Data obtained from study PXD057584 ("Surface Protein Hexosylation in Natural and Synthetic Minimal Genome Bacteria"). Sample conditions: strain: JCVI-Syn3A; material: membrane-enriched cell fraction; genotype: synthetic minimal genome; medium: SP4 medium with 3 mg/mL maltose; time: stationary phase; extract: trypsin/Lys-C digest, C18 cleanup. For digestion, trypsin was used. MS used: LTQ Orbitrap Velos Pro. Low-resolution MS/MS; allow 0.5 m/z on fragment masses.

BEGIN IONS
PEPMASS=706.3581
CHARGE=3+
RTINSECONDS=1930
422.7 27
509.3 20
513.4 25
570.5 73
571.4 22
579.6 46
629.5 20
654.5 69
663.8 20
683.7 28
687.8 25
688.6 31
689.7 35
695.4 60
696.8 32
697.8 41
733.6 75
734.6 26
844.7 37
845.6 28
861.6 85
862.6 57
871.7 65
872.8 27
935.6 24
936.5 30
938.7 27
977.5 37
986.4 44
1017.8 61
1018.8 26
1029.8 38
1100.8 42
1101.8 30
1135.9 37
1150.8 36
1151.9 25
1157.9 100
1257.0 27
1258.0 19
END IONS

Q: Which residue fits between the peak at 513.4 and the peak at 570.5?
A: Difference 57.1, in line with glycine (G) (residue mass 57.0).

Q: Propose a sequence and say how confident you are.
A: {"EITREELSAAGVQYGHQTK": 0.99}

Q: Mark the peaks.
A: b11+ = 1157.9; y7+ = 861.6; y6+ = 733.6; y5+ = 570.5; b7+ or b16++ = 871.7; y9+ = 1017.8; y7+ M+1 = 862.6; b11++ = 579.6; b18++ = 986.4; b10+ = 1100.8; b9+ = 1029.8; b10+ M+1 = 1101.8; b12+ = 1257.0; y9+ M+1 = 1018.8; y6+ M+1 = 734.6; y4+ = 513.4; b17++ = 935.6; y5+ M+1 = 571.4; y18+++ = 663.8; y9++ = 509.3; b5+ = 629.5; b12+ M+1 = 1258.0

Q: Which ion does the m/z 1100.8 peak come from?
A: The annotation at m/z 1100.8 is b10+, which stands for the first 10 residues (EITREELSAA), charge 1+.